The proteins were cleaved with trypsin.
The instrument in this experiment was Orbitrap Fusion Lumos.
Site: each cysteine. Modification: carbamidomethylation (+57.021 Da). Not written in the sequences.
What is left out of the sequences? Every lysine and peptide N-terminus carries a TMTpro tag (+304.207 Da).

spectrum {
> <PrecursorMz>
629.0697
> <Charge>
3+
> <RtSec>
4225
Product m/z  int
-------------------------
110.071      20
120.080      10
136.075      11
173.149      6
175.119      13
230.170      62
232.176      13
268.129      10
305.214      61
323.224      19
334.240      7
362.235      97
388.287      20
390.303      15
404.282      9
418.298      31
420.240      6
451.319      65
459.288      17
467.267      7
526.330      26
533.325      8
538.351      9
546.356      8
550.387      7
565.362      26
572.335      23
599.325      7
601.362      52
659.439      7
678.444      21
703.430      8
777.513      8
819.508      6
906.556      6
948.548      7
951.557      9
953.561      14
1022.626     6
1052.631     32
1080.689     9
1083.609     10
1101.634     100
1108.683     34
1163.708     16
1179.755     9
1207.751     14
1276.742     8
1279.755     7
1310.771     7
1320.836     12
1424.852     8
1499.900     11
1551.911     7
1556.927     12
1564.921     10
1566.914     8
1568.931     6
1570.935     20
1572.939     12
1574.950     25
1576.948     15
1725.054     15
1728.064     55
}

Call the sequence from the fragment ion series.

In neutral form, the 3+ precursor at m/z 629.0697 has a mass of 1884.187 Da.

Stepping through the y ions from the C-terminus, beginning from water plus a proton (19.018):
y1 451.319: +432.301 = K(+304.21)
y2 565.362: +114.043 = N
y3 678.444: +113.082 = L/I
y4 777.513: +99.069 = V
y5 906.556: +129.043 = E
Difference between MH+ and the last y ion: 978.64 = a gap of unknown composition

b ions read from the N-terminal end; the starting point is a proton (1.007):
b1 418.298: +417.291 = L/I with the terminal +304.21
b(n) 1108.683: +690.385 = a gap of unknown composition
b(n) 1207.751: +99.068 = V
b(n) 1320.836: +113.085 = L/I
The gap from the last b ion to the whole peptide (MH+, less water) is 546.35, which corresponds to a gap that could be K(+304.21) + N

b 418.298 plus y 906.556 differs from the neutral mass plus two protons by 561.35 = a gap that could be E + K(+304.21)

Putting the steps together: L<561.35>EVLNK. This is not a full sequence. Each L may be isoleucine.

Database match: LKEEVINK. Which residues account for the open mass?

561.35: K(tmtpro)E, 561.345 by calculation
Its calculated mass is 1884.187 Da, and the precursor gives 1884.187.

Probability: 99%
Peak identities: tag ion 305.214, a1 390.303, b1 418.298, y1 451.319, y2 565.362, y3 678.444, y4 777.513, y5 906.556, a4 1080.689, b4 1108.683, a5 1179.755, b5 1207.751, b6 1320.836